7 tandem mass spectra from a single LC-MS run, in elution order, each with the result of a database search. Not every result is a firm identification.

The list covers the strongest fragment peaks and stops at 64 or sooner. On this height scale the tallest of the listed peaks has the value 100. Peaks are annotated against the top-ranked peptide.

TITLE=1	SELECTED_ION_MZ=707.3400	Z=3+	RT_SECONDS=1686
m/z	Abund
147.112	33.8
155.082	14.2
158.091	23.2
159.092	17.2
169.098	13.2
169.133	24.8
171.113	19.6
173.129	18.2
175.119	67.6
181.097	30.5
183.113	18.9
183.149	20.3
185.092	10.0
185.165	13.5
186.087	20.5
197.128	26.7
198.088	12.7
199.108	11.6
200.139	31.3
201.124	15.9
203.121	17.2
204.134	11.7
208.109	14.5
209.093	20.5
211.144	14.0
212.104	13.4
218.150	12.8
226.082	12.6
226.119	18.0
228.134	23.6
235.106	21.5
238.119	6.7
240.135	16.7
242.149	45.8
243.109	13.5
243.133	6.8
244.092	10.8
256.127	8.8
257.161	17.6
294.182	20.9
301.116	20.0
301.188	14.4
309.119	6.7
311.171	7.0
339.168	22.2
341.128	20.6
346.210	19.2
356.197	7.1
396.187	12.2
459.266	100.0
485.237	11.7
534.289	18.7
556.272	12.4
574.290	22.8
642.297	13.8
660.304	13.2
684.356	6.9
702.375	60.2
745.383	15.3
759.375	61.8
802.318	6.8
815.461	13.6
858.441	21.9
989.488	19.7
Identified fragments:
mz,ion
175.119,y1+ +R
459.266,y4+ +GQV
574.290,y5+ +D
759.375,y7+ +GQ
858.441,y8+ +V
989.488,y9+ +M
226.119,b2+ +QP
660.304,b6+
158.091,y1-NH3+
257.161,y2-NH3+
208.109,b2-H2O+
209.093,b2-NH3+
642.297,b6-H2O+
802.318,b7-H2O+
301.116,internal GQD
Candidate: QPLSSM(ox)C(cam)PTIMVGQDGQVR
Confidence: 0.90
Chemical formula: C86H146N26O30S3
Precursor error: +5.7 ppm
Share of listed intensity explained: 34%

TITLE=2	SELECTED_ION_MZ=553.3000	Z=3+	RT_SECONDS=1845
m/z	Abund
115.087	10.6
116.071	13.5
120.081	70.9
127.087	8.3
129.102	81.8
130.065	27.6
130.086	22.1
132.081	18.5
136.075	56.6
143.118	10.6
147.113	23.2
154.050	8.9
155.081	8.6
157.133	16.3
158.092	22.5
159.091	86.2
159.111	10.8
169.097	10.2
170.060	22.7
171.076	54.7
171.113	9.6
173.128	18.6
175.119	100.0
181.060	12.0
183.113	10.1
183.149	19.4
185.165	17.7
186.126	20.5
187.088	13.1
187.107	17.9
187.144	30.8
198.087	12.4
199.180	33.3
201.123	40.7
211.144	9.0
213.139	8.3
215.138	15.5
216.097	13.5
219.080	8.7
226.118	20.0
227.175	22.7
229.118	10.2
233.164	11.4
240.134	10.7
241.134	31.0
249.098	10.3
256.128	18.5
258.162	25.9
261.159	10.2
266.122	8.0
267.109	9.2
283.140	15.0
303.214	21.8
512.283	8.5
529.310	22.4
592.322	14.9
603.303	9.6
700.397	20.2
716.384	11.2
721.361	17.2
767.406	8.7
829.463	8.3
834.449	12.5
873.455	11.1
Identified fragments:
mz,ion
175.119,y1+ +R
303.214,y2+ +K
529.310,y4+ +PE
873.455,y7+ +SAW
158.092,y1-NH3+
512.283,y4-NH3+
767.406,b7-NH3+
258.162,a2+
159.091,immonium W
Candidate: WVAIQSVSAWPEKR picked at isotope +1
Confidence: 0.90
Chemical formula: C77H117N21O20
Share of listed intensity explained: 22%
Source protein: Cytosolic non-specific dipeptidase (CNDP2, Q96KP4)
Protein positions: 25-38

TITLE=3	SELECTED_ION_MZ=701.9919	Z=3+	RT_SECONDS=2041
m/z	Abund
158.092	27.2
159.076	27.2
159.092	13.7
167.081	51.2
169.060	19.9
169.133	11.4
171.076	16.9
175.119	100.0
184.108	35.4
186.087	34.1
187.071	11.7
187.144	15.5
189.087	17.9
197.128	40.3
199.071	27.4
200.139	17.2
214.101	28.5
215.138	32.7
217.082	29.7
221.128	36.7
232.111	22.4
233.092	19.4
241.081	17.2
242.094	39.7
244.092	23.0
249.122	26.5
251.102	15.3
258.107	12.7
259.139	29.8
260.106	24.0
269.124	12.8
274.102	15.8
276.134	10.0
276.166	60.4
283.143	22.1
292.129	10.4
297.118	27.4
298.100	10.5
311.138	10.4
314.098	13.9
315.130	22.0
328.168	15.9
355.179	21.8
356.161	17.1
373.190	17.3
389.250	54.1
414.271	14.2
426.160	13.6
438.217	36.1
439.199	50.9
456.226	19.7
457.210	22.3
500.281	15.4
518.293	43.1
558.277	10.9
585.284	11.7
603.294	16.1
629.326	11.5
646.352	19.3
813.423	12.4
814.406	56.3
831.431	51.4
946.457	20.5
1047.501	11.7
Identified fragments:
mz,ion
175.119,y1+ +R
276.166,y2+ +T
389.250,y3+ +L
518.293,y4+ +E
646.352,y5+ +Q
831.431,y7+ +QG
946.457,y8+ +D
1047.501,y9+ +T
260.106,b2+ +QM
373.190,b3+ +L
158.092,y1-NH3+
259.139,y2-NH3+
500.281,y4-H2O+
629.326,y5-NH3+
813.423,y7-H2O+
814.406,y7-NH3+
242.094,b2-H2O+
355.179,b3-H2O+
356.161,b3-NH3+
456.226,b4-H2O+
457.210,b4-NH3+
603.294,b5-H2O+
232.111,a2+
159.076,internal SA
186.087,internal QG
187.071,internal AD
187.144,internal LT-CO
189.087,internal DT-CO
197.128,internal LT-H2O
199.071,internal DT-H2O
215.138,internal LT
217.082,internal DT
221.128,internal TF-CO
233.092,internal YS-H2O
244.092,internal DQ
249.122,internal TF
251.102,internal YS
258.107,internal QE
274.102,internal SAD
283.143,internal FY-CO
297.118,internal GQE-H2O
311.138,internal FY
315.130,internal GQE
Candidate: QMLTFYSADTDQGQELTR
Confidence: 0.99
Chemical formula: C89H138N24O33S
Precursor error: -1.9 ppm
Share of listed intensity explained: 74%
Source protein: Uroplakin-1a (UPK1A, O00322)
Protein positions: 131-148

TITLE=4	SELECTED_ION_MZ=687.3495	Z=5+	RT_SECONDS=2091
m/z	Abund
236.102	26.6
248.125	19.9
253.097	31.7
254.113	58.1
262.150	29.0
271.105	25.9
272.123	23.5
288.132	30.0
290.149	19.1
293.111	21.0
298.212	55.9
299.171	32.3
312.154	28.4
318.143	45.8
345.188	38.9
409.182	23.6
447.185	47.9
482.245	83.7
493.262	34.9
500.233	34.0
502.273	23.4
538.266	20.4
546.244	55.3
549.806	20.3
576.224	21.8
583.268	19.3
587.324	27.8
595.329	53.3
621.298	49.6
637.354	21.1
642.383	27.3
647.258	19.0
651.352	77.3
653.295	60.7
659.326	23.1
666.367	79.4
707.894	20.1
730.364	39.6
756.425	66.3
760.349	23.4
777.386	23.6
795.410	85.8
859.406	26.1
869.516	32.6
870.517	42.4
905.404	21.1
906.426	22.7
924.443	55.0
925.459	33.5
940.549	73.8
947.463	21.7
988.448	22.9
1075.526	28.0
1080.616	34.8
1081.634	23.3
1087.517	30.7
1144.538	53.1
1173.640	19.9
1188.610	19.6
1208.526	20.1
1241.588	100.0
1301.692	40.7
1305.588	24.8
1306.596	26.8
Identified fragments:
mz,ion
262.150,y2+ +SR
409.182,y3+ +M(ox)
546.244,y4+ +H
659.326,y5+ +L
730.364,y6+ +A
859.406,y7+ +E
988.448,y8+ +E
1208.526,y10+ +GY
1305.588,y11+ +P
653.295,y11++
760.349,y13++ +TL
298.212,b3+ +ILA
502.273,b10++
1173.640,b12+ +LG
587.324,b12++
1301.692,b13+ +Q
651.352,b13++
707.894,b14++ +L
756.425,b15++ +P
925.459,b27+++
345.188,y3-CH4SO+
482.245,y4-CH4SO+
595.329,y5-CH4SO+
666.367,y6-CH4SO+
795.410,y7-CH4SO+
1087.517,y9-CH4SO+
1144.538,y10-CH4SO+
1241.588,y11-CH4SO+
621.298,y11-CH4SO++
493.262,b10-H2O++
549.806,b11-H2O++
254.113,internal PSS-H2O
272.123,internal PSS
299.171,internal LGQ
318.143,internal PGY
447.185,internal PGYE
500.233,internal PSSLD
576.224,internal PGYEE
1306.596,y11+ M+1
Candidate: ILAVAHSHSSLGQLPSSLDTLPGYEEALHM(ox)SR
Confidence: 0.99
Chemical formula: C149H238N42O49S
Precursor error: -0.9 ppm
Share of listed intensity explained: 70%
Source protein: Transmembrane protein 52B (TMEM52B, Q4KMG9)
Protein positions: 115-146

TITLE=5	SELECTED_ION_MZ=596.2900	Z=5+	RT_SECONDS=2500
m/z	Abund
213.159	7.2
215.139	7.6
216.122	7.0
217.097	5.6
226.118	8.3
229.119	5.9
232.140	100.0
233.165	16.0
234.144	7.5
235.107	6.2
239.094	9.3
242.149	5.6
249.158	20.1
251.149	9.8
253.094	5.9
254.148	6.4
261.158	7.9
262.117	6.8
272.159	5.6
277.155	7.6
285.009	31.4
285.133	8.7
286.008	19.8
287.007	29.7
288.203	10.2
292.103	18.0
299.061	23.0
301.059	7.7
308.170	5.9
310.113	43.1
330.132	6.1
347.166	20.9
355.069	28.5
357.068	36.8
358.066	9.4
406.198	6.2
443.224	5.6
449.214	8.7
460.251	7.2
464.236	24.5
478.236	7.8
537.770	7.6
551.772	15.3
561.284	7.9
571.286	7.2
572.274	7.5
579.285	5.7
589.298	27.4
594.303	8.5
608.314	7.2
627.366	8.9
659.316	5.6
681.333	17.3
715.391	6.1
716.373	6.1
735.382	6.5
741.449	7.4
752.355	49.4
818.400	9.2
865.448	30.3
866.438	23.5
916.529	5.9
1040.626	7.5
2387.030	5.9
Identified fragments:
mz,ion
232.140,y2+ +GR
347.166,y3+ +D
460.251,y4+ +L
589.298,y5+ +E
752.355,y6+ +Y
865.448,y7+ +L
330.132,b3+ +VDD
818.400,b7+
478.236,b8++ +H
551.772,b9++ +F
608.314,b10++ +I
659.316,b17+++
443.224,y4-NH3+
571.286,y5-H2O+
572.274,y5-NH3+
308.170,internal GHL
310.113,internal DGH
406.198,internal LYE
Candidate: VDDKVNFHFILFNN(deam)VDGHLYELDGR
Confidence: 0.45
Alternative assignments: VDDKVNFHFILFN(deam)NVDGHLYELDGR (confidence 0.35); VDDKVNFHFILFNNVDGHLYELDGR picked at isotope +1 (confidence 0.10)
Source protein: Ubiquitin carboxyl-terminal hydrolase isozyme L1 (UCHL1, P09936)
Protein positions: 154-178

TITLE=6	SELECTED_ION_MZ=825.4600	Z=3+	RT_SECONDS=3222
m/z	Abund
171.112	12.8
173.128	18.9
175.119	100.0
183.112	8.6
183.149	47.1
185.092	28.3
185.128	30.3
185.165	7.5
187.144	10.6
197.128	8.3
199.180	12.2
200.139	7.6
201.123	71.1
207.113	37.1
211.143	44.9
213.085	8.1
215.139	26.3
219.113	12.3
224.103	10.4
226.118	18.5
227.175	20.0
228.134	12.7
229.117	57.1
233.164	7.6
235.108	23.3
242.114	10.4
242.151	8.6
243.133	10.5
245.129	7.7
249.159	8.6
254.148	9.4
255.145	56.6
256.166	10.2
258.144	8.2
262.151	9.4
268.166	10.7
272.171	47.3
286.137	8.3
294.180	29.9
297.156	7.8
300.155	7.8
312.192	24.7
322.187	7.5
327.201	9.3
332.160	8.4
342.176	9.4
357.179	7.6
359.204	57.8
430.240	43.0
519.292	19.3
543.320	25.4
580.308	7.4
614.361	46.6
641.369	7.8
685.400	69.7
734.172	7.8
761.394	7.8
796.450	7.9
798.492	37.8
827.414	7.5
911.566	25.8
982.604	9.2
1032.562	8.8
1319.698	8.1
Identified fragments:
mz,ion
175.119,y1+ +R
272.171,y2+ +P
359.204,y3+ +S
430.240,y4+ +A
543.320,y5+ +L
614.361,y6+ +A
685.400,y7+ +A
911.566,y9+ +IL
982.604,y10+ +A
235.108,b2+ +AY
332.160,b3+ +P
255.145,y2-NH3+
342.176,y3-NH3+
641.369,b6-H2O+
207.113,a2+
171.112,internal LG
183.149,internal PL-CO
185.092,internal SP
185.128,internal AI
187.144,internal LT-CO
197.128,internal LT-H2O
199.180,internal IL-CO
200.139,internal NI-CO
211.143,internal PL
215.139,internal LT
227.175,internal IL
228.134,internal NI
256.166,internal LAA
258.144,internal LGS
294.180,internal PLT-H2O
312.192,internal PLT
327.201,internal AALA
Candidate: AYPLTLGSNIGTTTTAILAALASPR picked at isotope +1
Confidence: 0.90
Chemical formula: C110H185N29O35
Share of listed intensity explained: 67%
Source protein: Sodium-dependent phosphate transport protein 2A (SLC34A1, Q06495)
Protein positions: 440-464

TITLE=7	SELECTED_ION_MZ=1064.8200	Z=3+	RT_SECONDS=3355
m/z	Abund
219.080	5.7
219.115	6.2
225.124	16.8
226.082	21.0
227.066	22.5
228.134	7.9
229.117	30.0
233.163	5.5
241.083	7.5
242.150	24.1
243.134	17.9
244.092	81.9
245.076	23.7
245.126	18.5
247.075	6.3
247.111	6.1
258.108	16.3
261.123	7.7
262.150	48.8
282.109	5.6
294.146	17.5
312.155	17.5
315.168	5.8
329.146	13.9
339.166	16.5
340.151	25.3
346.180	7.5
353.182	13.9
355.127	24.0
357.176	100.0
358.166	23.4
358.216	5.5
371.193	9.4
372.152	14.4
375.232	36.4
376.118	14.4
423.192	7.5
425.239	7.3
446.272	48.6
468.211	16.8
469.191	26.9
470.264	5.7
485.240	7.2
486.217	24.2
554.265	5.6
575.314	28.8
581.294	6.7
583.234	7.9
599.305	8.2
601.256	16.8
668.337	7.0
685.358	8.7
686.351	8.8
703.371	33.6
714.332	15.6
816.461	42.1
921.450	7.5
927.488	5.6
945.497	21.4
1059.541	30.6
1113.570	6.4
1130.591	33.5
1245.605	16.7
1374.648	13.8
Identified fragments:
mz,ion
262.150,y2+ +SR
375.232,y3+ +L
446.272,y4+ +A
575.314,y5+ +E
703.371,y6+ +Q
816.461,y7+ +I
945.497,y8+ +E
1059.541,y9+ +N
1130.591,y10+ +A
1245.605,y11+ +D
1374.648,y12+ +E
229.117,b2+ +ID
357.176,b3+ +Q
470.264,b4+ +I
599.305,b5+ +E
714.332,b6+ +D
245.126,y2-NH3+
685.358,y6-H2O+
686.351,y6-NH3+
927.488,y8-H2O+
339.166,b3-H2O+
340.151,b3-NH3+
581.294,b5-H2O+
219.080,internal DM-CO
225.124,internal IE-H2O
227.066,internal ED-H2O
242.150,internal QI
243.134,internal IE
244.092,internal DQ
245.076,internal ED
247.075,internal DM
258.108,internal QE
329.146,internal QEA
353.182,internal QIE-H2O
371.193,internal QIE
372.152,internal QDQ
376.118,internal EDM
486.217,internal DQIE
Candidate: IDQIEDLQDQLEDMMEDANEIQEALSR picked at isotope +1
Confidence: 0.90
Chemical formula: C130H211N35O54S2
Share of listed intensity explained: 76%
Source protein: Charged multivesicular body protein 5 (CHMP5, Q9NZZ3)
Protein positions: 125-151

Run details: The sample is from Homo sapiens. Experimental condition: material: urinary exosomes. Proteolysis: trypsin. Fragment ions were generated by HCD.